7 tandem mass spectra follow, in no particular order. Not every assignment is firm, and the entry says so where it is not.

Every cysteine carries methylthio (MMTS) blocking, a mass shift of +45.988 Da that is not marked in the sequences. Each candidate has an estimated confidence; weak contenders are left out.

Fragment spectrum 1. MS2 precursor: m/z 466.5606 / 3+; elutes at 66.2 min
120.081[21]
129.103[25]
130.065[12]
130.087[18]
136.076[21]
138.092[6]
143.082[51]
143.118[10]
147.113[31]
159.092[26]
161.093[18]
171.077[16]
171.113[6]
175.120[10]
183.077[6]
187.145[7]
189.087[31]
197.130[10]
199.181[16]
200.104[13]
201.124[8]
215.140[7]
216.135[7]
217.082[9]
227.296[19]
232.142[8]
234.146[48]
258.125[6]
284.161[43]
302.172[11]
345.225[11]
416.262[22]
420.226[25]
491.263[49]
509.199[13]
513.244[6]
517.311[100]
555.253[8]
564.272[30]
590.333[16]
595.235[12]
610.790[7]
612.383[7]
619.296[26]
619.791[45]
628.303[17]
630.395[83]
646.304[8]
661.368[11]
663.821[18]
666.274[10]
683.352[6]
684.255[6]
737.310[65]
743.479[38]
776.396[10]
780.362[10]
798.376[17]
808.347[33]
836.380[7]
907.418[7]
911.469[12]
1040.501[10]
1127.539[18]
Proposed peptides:
* AAQSEIDAVAWSK + a sodium ion in place of a proton (+21.982 Da) (site open): probable, 90%
Identified fragments:
120.081[21] (n/a)
129.103[25] (y1-H2O)
130.065[12] (n/a)
130.087[18] (y1-NH3)
136.076[21] (n/a)
138.092[6] (n/a)
143.082[51] (b2)
143.118[10] (int AV-CO)
147.113[31] (y1)
159.092[26] (imm. W)
161.093[18] (n/a)
171.077[16] (n/a)
171.113[6] (int AV)
175.120[10] (n/a)
183.077[6] (n/a)
187.145[7] (n/a)
189.087[31] (int SE-CO)
197.130[10] (n/a)
199.181[16] (n/a)
200.104[13] (int AQ)
201.124[8] (n/a)
215.140[7] (n/a)
216.135[7] (y2-H2O)
217.082[9] (int SE)
227.296[19] (n/a)
232.142[8] (n/a)
234.146[48] (y2)
258.125[6] (int AW)
284.161[43] (n/a)
302.172[11] (n/a)
345.225[11] (n/a)
416.262[22] (n/a)
420.226[25] (y3)
491.263[49] (y4)
509.199[13] (n/a)
513.244[6] (n/a)
517.311[100] (n/a)
555.253[8] (n/a)
564.272[30] (y10++)
590.333[16] (y5)
595.235[12] (n/a)
610.790[7] (n/a)
612.383[7] (n/a)
619.296[26] (y11-H2O++)
619.791[45] (y11-NH3++)
628.303[17] (y11++)
630.395[83] (n/a)
646.304[8] (n/a)
661.368[11] (y6)
663.821[18] (y12++)
666.274[10] (n/a)
683.352[6] (n/a)
684.255[6] (n/a)
737.310[65] (b7)
743.479[38] (n/a)
776.396[10] (n/a)
780.362[10] (y7-H2O)
798.376[17] (y7)
808.347[33] (b8)
836.380[7] (n/a)
907.418[7] (b9)
911.469[12] (y8)
1040.501[10] (y9)
1127.539[18] (y10)

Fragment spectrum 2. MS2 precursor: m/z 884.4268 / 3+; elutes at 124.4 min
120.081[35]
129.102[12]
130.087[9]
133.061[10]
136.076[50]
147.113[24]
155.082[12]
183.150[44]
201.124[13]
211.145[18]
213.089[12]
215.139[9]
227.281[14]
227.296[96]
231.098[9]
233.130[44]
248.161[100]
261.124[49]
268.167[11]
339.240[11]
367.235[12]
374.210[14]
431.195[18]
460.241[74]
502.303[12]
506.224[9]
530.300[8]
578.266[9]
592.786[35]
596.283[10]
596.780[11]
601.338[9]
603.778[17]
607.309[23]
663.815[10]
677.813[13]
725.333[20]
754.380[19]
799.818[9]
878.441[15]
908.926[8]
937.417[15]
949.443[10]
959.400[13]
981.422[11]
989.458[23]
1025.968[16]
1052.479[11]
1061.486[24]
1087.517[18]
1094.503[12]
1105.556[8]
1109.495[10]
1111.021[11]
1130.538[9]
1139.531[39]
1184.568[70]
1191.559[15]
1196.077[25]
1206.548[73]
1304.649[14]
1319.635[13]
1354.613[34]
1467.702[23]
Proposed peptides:
* YPIGVASEGDITELPGFEFFPDTK with a sodium ion in place of a proton (+21.982 Da) (unlocalised): probable, 90%
Identified fragments:
120.081[35] (imm. F)
129.102[12] (y1-H2O)
130.087[9] (y1-NH3)
133.061[10] (n/a)
136.076[50] (imm. Y)
147.113[24] (y1)
155.082[12] (int PG)
183.150[44] (int PI-CO)
201.124[13] (n/a)
211.145[18] (int PI)
213.089[12] (int PD)
215.139[9] (int IT)
227.281[14] (n/a)
227.296[96] (n/a)
231.098[9] (n/a)
233.130[44] (a2)
248.161[100] (y2)
261.124[49] (b2)
268.167[11] (int PIG)
339.240[11] (n/a)
367.235[12] (int PIGV)
374.210[14] (b3)
431.195[18] (int PGFE)
460.241[74] (y4)
502.303[12] (a5)
506.224[9] (n/a)
530.300[8] (b5)
578.266[9] (int PGFEF)
592.786[35] (y10++)
596.283[10] (n/a)
596.780[11] (n/a)
601.338[9] (b6)
603.778[17] (n/a)
607.309[23] (y5)
663.815[10] (n/a)
677.813[13] (n/a)
725.333[20] (int PGFEFF)
754.380[19] (y6)
799.818[9] (n/a)
878.441[15] (n/a)
908.926[8] (y16-H2O++)
937.417[15] (n/a)
949.443[10] (n/a)
959.400[13] (n/a)
981.422[11] (n/a)
989.458[23] (b10)
1025.968[16] (y18++)
1052.479[11] (y19-H2O++)
1061.486[24] (y19++)
1087.517[18] (y9)
1094.503[12] (n/a)
1105.556[8] (n/a)
1109.495[10] (n/a)
1111.021[11] (y20++)
1130.538[9] (y21-H2O++)
1139.531[39] (y21++)
1184.568[70] (y10)
1191.559[15] (n/a)
1196.077[25] (y22++)
1206.548[73] (n/a)
1304.649[14] (n/a)
1319.635[13] (n/a)
1354.613[34] (b13)
1467.702[23] (b14)

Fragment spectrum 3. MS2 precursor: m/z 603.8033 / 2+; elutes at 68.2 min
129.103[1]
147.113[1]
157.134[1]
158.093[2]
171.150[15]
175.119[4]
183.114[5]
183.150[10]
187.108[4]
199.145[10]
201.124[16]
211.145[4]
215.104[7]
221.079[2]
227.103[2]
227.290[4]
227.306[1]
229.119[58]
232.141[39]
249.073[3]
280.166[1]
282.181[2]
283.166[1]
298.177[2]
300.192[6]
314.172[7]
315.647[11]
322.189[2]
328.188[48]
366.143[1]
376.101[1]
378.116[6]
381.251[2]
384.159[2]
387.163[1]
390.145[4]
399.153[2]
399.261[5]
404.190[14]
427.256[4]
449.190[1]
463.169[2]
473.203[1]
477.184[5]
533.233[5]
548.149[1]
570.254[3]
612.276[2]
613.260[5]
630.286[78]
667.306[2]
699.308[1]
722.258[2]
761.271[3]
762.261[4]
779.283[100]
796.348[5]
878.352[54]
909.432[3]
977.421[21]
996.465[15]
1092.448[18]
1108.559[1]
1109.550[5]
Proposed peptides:
* PLSIEESEFR: probable, 90%
Elemental formula: C53H83N13O19
Theoretical neutral mass: 1205.5928 Da
Identified fragments:
129.103[1] (n/a)
147.113[1] (n/a)
157.134[1] (n/a)
158.093[2] (y1-NH3)
171.150[15] (n/a)
175.119[4] (y1)
183.114[5] (n/a)
183.150[10] (a2)
187.108[4] (n/a)
199.145[10] (n/a)
201.124[16] (n/a)
211.145[4] (b2)
215.104[7] (n/a)
221.079[2] (n/a)
227.103[2] (n/a)
227.290[4] (n/a)
227.306[1] (n/a)
229.119[58] (n/a)
232.141[39] (n/a)
249.073[3] (n/a)
280.166[1] (b3-H2O)
282.181[2] (n/a)
283.166[1] (n/a)
298.177[2] (b3)
300.192[6] (n/a)
314.172[7] (n/a)
315.647[11] (n/a)
322.189[2] (y2)
328.188[48] (n/a)
366.143[1] (n/a)
376.101[1] (n/a)
378.116[6] (n/a)
381.251[2] (n/a)
384.159[2] (n/a)
387.163[1] (n/a)
390.145[4] (n/a)
399.153[2] (n/a)
399.261[5] (n/a)
404.190[14] (n/a)
427.256[4] (n/a)
449.190[1] (n/a)
463.169[2] (n/a)
473.203[1] (n/a)
477.184[5] (n/a)
533.233[5] (n/a)
548.149[1] (n/a)
570.254[3] (n/a)
612.276[2] (n/a)
613.260[5] (n/a)
630.286[78] (n/a)
667.306[2] (y5)
699.308[1] (n/a)
722.258[2] (n/a)
761.271[3] (n/a)
762.261[4] (n/a)
779.283[100] (n/a)
796.348[5] (y6)
878.352[54] (n/a)
909.432[3] (y7)
977.421[21] (n/a)
996.465[15] (y8)
1092.448[18] (n/a)
1108.559[1] (n/a)
1109.550[5] (y9)

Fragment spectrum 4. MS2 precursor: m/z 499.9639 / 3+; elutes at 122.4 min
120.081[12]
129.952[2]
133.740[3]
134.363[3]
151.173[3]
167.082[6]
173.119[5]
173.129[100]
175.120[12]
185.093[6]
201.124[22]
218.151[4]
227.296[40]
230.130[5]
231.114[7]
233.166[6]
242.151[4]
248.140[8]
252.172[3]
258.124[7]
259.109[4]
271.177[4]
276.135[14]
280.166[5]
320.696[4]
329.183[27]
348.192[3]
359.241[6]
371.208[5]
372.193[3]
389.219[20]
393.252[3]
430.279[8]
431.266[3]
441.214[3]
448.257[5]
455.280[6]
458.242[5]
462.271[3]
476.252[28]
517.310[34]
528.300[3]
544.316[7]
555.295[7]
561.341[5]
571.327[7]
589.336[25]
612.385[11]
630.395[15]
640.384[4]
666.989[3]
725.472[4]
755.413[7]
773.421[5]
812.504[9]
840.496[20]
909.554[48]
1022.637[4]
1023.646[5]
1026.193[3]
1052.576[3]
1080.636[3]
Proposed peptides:
* SLQFLPS(-18.01)IISAALR: outside chance, 30%
Identified fragments:
120.081[12] (imm. F)
129.952[2] (n/a)
133.740[3] (n/a)
134.363[3] (n/a)
151.173[3] (n/a)
167.082[6] (int PS(-18.01))
173.119[5] (n/a)
173.129[100] (a2)
175.120[12] (y1)
185.093[6] (n/a)
201.124[22] (b2)
218.151[4] (n/a)
227.296[40] (n/a)
230.130[5] (n/a)
231.114[7] (n/a)
233.166[6] (n/a)
242.151[4] (int LQ)
248.140[8] (int QF-CO)
252.172[3] (n/a)
258.124[7] (n/a)
259.109[4] (n/a)
271.177[4] (y2-NH3)
276.135[14] (int QF)
280.166[5] (int LPS(-18.01))
320.696[4] (n/a)
329.183[27] (b3)
348.192[3] (n/a)
359.241[6] (y3)
371.208[5] (n/a)
372.193[3] (n/a)
389.219[20] (int LQF)
393.252[3] (int LPS(-18.01)I)
430.279[8] (y4)
431.266[3] (n/a)
441.214[3] (n/a)
448.257[5] (a4)
455.280[6] (y9++)
458.242[5] (b4-H2O)
462.271[3] (n/a)
476.252[28] (b4)
517.310[34] (y5)
528.300[3] (n/a)
544.316[7] (n/a)
555.295[7] (n/a)
561.341[5] (a5)
571.327[7] (b5-H2O)
589.336[25] (b5)
612.385[11] (y6-H2O)
630.395[15] (y6)
640.384[4] (y12-H2O++)
666.989[3] (n/a)
725.472[4] (y7-H2O)
755.413[7] (b7)
773.421[5] (n/a)
812.504[9] (y8)
840.496[20] (n/a)
909.554[48] (y9)
1022.637[4] (y10)
1023.646[5] (y10 isotope)
1026.193[3] (n/a)
1052.576[3] (n/a)
1080.636[3] (n/a)

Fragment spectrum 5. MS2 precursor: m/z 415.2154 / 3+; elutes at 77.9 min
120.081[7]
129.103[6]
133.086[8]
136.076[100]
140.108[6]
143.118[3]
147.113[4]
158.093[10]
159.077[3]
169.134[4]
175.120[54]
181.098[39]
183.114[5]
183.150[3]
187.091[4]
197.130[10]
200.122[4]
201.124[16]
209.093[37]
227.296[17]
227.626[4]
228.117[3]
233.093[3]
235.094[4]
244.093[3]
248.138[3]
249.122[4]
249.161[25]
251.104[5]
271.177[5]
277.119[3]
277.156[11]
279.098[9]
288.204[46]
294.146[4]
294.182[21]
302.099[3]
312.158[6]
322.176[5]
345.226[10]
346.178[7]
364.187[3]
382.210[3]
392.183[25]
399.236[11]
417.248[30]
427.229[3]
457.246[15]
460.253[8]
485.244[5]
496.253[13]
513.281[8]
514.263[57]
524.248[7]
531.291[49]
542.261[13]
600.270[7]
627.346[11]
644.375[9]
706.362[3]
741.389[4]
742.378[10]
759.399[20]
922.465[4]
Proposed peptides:
* (-18.01)-EPLYDINELR: favoured, 75%
Identified fragments:
120.081[7] (n/a)
129.103[6] (n/a)
133.086[8] (n/a)
136.076[100] (imm. Y)
140.108[6] (n/a)
143.118[3] (n/a)
147.113[4] (n/a)
158.093[10] (y1-NH3)
159.077[3] (n/a)
169.134[4] (n/a)
175.120[54] (y1)
181.098[39] (a2)
183.114[5] (n/a)
183.150[3] (n/a)
187.091[4] (n/a)
197.130[10] (n/a)
200.122[4] (y3-H2O++)
201.124[16] (n/a)
209.093[37] (b2)
227.296[17] (n/a)
227.626[4] (n/a)
228.117[3] (n/a)
233.093[3] (n/a)
235.094[4] (n/a)
244.093[3] (int NE)
248.138[3] (n/a)
249.122[4] (n/a)
249.161[25] (int LY-CO)
251.104[5] (int YD-CO)
271.177[5] (y2-NH3)
277.119[3] (n/a)
277.156[11] (int LY)
279.098[9] (int YD)
288.204[46] (y2)
294.146[4] (n/a)
294.182[21] (a3)
302.099[3] (n/a)
312.158[6] (n/a)
322.176[5] (b3)
345.226[10] (n/a)
346.178[7] (n/a)
364.187[3] (n/a)
382.210[3] (n/a)
392.183[25] (int LYD)
399.236[11] (y3-H2O)
417.248[30] (y3)
427.229[3] (n/a)
457.246[15] (a4)
460.253[8] (n/a)
485.244[5] (b4)
496.253[13] (n/a)
513.281[8] (y4-H2O)
514.263[57] (y4-NH3)
524.248[7] (n/a)
531.291[49] (y4)
542.261[13] (n/a)
600.270[7] (b5)
627.346[11] (y5-NH3)
644.375[9] (y5)
706.362[3] (n/a)
741.389[4] (y6-H2O)
742.378[10] (y6-NH3)
759.399[20] (y6)
922.465[4] (y7)

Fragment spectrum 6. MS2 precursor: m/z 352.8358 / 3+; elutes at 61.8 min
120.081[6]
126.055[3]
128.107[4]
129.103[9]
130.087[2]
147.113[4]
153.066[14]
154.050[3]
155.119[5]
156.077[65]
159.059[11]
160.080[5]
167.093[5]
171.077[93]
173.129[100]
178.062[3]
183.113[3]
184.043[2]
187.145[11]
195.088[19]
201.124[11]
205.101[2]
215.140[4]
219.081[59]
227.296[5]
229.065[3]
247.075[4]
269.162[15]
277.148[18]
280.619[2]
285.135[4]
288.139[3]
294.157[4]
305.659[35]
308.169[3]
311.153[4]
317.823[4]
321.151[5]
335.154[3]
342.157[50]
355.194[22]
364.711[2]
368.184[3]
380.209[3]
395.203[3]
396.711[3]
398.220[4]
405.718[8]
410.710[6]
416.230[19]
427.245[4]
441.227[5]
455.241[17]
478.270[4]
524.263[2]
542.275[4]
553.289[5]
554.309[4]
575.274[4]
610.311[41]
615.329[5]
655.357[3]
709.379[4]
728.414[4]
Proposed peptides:
* DMTVGHFIH: secure, 99%
Elemental formula: C47H69N13O13S
Theoretical neutral mass: 1055.4859 Da
Identified fragments:
120.081[6] (imm. F)
126.055[3] (n/a)
128.107[4] (n/a)
129.103[9] (n/a)
130.087[2] (n/a)
147.113[4] (n/a)
153.066[14] (n/a)
154.050[3] (n/a)
155.119[5] (n/a)
156.077[65] (y1)
159.059[11] (n/a)
160.080[5] (n/a)
167.093[5] (n/a)
171.077[93] (n/a)
173.129[100] (n/a)
178.062[3] (n/a)
183.113[3] (n/a)
184.043[2] (n/a)
187.145[11] (n/a)
195.088[19] (n/a)
201.124[11] (n/a)
205.101[2] (n/a)
215.140[4] (n/a)
219.081[59] (a2)
227.296[5] (n/a)
229.065[3] (b2-H2O)
247.075[4] (b2)
269.162[15] (y2)
277.148[18] (y4++)
280.619[2] (n/a)
285.135[4] (n/a)
288.139[3] (n/a)
294.157[4] (int VGH)
305.659[35] (y5++)
308.169[3] (n/a)
311.153[4] (n/a)
317.823[4] (n/a)
321.151[5] (n/a)
335.154[3] (n/a)
342.157[50] (int GHF)
355.194[22] (y6++)
364.711[2] (n/a)
368.184[3] (n/a)
380.209[3] (n/a)
395.203[3] (int TVGH)
396.711[3] (y7-H2O++)
398.220[4] (y3-H2O)
405.718[8] (y7++)
410.710[6] (n/a)
416.230[19] (y3)
427.245[4] (n/a)
441.227[5] (int VGHF)
455.241[17] (int GHFI)
478.270[4] (n/a)
524.263[2] (n/a)
542.275[4] (n/a)
553.289[5] (y4)
554.309[4] (n/a)
575.274[4] (n/a)
610.311[41] (y5)
615.329[5] (n/a)
655.357[3] (n/a)
709.379[4] (y6)
728.414[4] (n/a)

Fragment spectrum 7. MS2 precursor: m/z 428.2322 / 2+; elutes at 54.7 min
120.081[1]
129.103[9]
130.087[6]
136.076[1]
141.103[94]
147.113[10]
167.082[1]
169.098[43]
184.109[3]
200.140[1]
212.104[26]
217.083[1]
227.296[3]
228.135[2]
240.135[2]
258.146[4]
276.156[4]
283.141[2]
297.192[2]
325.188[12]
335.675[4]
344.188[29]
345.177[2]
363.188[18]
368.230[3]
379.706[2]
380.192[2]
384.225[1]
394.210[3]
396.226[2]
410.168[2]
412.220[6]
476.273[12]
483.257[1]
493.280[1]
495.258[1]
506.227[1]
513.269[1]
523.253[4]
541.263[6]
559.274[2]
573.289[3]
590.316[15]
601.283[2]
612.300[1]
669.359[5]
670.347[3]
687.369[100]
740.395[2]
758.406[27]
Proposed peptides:
* PAPNISEK: secure, 99%
Elemental formula: C37H62N10O13
Theoretical neutral mass: 854.4498 Da
Identified fragments:
120.081[1] (n/a)
129.103[9] (y1-H2O)
130.087[6] (y1-NH3)
136.076[1] (n/a)
141.103[94] (a2)
147.113[10] (y1)
167.082[1] (n/a)
169.098[43] (b2)
184.109[3] (int PN-CO)
200.140[1] (int NI-CO)
212.104[26] (int PN)
217.083[1] (int SE)
227.296[3] (n/a)
228.135[2] (int NI)
240.135[2] (n/a)
258.146[4] (y2-H2O)
276.156[4] (y2)
283.141[2] (int APN)
297.192[2] (n/a)
325.188[12] (int PNI)
335.675[4] (y6-NH3++)
344.188[29] (y6++)
345.177[2] (y3-H2O)
363.188[18] (y3)
368.230[3] (n/a)
379.706[2] (y7++)
380.192[2] (b4)
384.225[1] (n/a)
394.210[3] (n/a)
396.226[2] (int APNI)
410.168[2] (n/a)
412.220[6] (int PNIS)
476.273[12] (y4)
483.257[1] (n/a)
493.280[1] (b5)
495.258[1] (n/a)
506.227[1] (n/a)
513.269[1] (n/a)
523.253[4] (n/a)
541.263[6] (int PNISE)
559.274[2] (n/a)
573.289[3] (y5-NH3)
590.316[15] (y5)
601.283[2] (n/a)
612.300[1] (n/a)
669.359[5] (y6-H2O)
670.347[3] (y6-NH3)
687.369[100] (y6)
740.395[2] (y7-H2O)
758.406[27] (y7)

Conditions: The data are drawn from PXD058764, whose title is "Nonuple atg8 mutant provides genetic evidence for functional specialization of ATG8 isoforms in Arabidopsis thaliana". Source species: Arabidopsis thaliana. Sample details: strain: Col-0; material: seedlings, 7-day-old; extract: streptavidin pull-down of biotinylated proteins, on-bead trypsin digest. Cleavage enzyme: trypsin. The spectra come from Orbitrap Exploris 480, and fragmentation was by HCD.